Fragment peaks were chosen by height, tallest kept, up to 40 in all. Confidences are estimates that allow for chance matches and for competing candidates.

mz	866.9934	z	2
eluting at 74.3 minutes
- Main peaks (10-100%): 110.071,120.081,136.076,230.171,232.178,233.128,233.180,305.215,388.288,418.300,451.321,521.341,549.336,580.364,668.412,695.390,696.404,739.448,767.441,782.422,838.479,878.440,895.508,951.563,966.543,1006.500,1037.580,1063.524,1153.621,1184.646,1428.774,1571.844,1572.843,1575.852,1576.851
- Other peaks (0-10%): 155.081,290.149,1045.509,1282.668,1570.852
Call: [+304.2071]-PFFAAISDEK[+304.2071] (prob. 99%)
Formula: C69[13C]14H127N13[15N]4O22; Mass error: +1.7 ppm; From protein: HEAT repeat-containing protein 1 (HEATR1, Q9H583); Position in protein: 1113-1122
Assignments: y1+ at 451.321, y2+ at 580.364, y3+ at 695.390, y4+ at 782.422, y5+ at 895.508, y6+ at 966.543, y7+ at 1037.580, y8+ at 1184.646, b2+ at 549.336, b3+ at 696.404, b4+ at 767.441, b5+ at 838.479, b6+ at 951.563, b8+ at 1153.621, b9+ at 1282.668, a2+ at 521.341, a3+ at 668.412, a4+ at 739.448, int FAA at 290.149, imm(F) at 120.081, intact tag at 305.215

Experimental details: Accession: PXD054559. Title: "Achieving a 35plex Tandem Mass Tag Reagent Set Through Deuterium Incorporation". Taxon: Homo sapiens. Experimental condition: material: cells. Protein cleavage by trypsin. Ions fragmented via HCD.